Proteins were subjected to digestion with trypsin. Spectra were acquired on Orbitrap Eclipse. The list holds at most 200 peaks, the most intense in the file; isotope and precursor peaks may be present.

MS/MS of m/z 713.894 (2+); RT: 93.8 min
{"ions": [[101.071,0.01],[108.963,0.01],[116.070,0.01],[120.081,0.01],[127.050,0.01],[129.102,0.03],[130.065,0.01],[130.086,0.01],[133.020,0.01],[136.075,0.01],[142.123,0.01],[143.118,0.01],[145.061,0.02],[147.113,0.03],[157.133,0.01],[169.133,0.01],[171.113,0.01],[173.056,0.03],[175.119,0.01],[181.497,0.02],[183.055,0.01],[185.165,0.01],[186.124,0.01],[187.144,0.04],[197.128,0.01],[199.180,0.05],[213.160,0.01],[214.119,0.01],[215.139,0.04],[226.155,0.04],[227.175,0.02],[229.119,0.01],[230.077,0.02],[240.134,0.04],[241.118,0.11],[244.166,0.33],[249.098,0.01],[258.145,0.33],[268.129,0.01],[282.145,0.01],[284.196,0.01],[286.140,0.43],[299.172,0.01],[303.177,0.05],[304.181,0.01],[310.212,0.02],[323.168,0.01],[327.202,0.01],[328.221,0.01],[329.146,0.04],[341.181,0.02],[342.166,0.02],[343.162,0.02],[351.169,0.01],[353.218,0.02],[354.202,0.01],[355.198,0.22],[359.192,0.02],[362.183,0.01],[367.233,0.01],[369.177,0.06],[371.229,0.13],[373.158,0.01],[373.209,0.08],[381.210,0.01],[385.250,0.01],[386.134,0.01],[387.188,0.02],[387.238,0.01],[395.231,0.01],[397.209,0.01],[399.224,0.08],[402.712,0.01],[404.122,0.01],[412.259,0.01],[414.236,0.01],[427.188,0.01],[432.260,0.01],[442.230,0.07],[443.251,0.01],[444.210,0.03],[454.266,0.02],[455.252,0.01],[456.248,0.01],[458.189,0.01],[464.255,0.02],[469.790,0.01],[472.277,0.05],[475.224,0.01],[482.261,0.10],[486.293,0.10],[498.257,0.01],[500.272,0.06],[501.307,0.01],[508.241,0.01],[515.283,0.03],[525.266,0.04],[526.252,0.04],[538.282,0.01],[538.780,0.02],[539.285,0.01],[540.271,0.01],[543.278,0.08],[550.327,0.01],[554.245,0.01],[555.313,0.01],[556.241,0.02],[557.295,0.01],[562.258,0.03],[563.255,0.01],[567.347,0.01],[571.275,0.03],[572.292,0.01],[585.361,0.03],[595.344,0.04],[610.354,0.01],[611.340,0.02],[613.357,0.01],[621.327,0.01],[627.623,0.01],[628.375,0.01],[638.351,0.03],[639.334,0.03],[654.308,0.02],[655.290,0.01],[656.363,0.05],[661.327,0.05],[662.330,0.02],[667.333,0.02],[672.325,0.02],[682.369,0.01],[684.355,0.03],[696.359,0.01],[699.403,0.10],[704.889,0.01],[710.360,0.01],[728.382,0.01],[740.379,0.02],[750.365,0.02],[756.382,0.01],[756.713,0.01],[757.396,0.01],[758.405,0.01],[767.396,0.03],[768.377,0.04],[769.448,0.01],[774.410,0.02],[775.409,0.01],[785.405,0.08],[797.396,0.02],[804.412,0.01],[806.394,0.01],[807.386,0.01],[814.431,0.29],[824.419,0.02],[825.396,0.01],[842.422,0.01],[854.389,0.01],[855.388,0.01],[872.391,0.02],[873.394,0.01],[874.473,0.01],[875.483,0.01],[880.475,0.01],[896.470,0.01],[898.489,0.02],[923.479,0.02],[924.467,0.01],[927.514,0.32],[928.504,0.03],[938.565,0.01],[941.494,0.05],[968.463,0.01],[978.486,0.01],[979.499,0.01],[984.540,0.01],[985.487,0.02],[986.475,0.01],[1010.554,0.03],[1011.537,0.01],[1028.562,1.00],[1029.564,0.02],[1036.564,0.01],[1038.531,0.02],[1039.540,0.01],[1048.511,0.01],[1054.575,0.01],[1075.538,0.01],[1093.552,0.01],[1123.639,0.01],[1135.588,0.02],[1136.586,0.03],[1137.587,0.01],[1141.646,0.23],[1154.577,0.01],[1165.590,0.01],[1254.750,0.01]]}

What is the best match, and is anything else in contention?
N[Deamidated]GLITLDNVIEPK (0.99)

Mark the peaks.
y(1)-18: 129.102
y(1)-17: 130.086
internal-GL-28: 143.118
a(2): 145.061
y(1): 147.113
internal-GL: 171.113
b(2): 173.056
internal-VI-28: 185.165
internal-NV-28: 186.124
internal-IT-28: 187.144
internal-IT-18: 197.128
internal-LI-28: 199.180
internal-VI: 213.160
internal-NV: 214.119
internal-IT: 215.139
y(2)-18: 226.155
internal-LI: 227.175
internal-LD: 229.119
internal-DN: 230.077
y(2): 244.166
a(3): 258.145
b(3)-18: 268.129
internal-GLI: 284.196
b(3): 286.140
internal-LIT-18: 310.212
internal-NVI: 327.202
internal-LIT: 328.221
internal-DNV: 329.146
internal-LDN: 343.162
y(3)-18: 355.198
a(4): 371.229
y(3): 373.209
b(4)-18: 381.210
b(4): 399.224
internal-LDNV: 442.230
internal-ITLD: 443.251
internal-TLDN: 444.210
y(8)-18^2: 455.252
internal-NVIE: 456.248
a(5): 472.277
b(5)-18: 482.261
y(4): 486.293
b(5): 500.272
y(5)-18: 567.347
y(5): 585.361
b(6)-18: 595.344
b(6): 613.357
y(6): 699.403
precursor-18^2: 704.889
b(7): 728.382
y(7): 814.431
b(8)-18: 824.419
b(8)-17: 825.396
b(8): 842.422
b(9)-18: 923.479
b(9)-17: 924.467
y(8): 927.514
b(9): 941.494
y(9)-18: 1010.554
y(9)-17: 1011.537
y(9): 1028.562
y(9) isotope: 1029.564
b(10)-18: 1036.564
b(10): 1054.575
y(10)-18: 1123.639
y(10): 1141.646

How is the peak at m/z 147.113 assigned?
Assignment for m/z 147.113: y(1), i.e. the last residue (K), charge 1+.